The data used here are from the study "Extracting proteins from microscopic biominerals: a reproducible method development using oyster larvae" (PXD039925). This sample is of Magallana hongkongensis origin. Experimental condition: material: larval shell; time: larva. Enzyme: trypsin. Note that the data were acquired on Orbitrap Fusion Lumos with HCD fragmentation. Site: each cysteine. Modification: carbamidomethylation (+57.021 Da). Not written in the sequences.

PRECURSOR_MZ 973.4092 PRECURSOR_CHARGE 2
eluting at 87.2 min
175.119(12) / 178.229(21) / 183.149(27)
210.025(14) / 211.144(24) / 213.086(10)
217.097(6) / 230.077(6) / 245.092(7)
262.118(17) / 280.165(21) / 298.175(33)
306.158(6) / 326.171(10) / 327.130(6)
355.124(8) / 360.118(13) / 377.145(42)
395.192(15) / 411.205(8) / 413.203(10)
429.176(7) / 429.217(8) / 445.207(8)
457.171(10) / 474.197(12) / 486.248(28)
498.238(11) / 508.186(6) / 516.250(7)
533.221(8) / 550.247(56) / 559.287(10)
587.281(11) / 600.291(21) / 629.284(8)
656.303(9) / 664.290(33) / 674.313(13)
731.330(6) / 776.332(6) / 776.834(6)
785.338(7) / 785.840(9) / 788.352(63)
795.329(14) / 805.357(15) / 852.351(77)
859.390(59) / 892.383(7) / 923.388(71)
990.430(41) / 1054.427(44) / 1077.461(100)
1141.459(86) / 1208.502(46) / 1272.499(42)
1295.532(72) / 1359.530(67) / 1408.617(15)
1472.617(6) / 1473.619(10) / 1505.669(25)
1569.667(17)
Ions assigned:
175.119: y1
183.149: int(PL-CO)
211.144: int(PL)
213.086: int(DP)
230.077: int(ND)
245.092: b2-NH3
262.118: b2
280.165: int(PLS-H2O)
298.175: int(PLS)
306.158: y2
326.171: int(DPL)
327.130: int(NDP)
360.118: b3-NH3
377.145: b3
413.203: int(DPLS)
429.217: int(PLSM)
457.171: b4-NH3
474.197: b4
486.248: y4-CH4SO
516.250: int(PLSMS)
533.221: y4-NH3
550.247: y4
559.287: a5
587.281: b5
600.291: y5-CH4SO
656.303: b6-H2O
664.290: y5
674.313: b6
731.330: y6-CH4SO
776.332: y14-H2O++
776.834: y14-H2O++ isotope
785.338: y14++
785.840: y14++ isotope
788.352: y7-CH4SO
795.329: y6
805.357: b7
852.351: y7
859.390: y8-CH4SO
892.383: b8
923.388: y8
990.430: y9-CH4SO
1054.427: y9
1077.461: y10-CH4SO
1141.459: y10
1208.502: y11-CH4SO
1272.499: y11
1295.532: y12-CH4SO
1359.530: y12
1408.617: y13-CH4SO
1472.617: y13
1473.619: y13 isotope
1505.669: y14-CH4SO
1569.667: y14
Call: FNDPLSMSMAGMNPM[Oxidation]MR (0.75); or FNDPLSMSMAGMNPMM[Oxidation]R (0.20)
The peaks do not settle the modification site.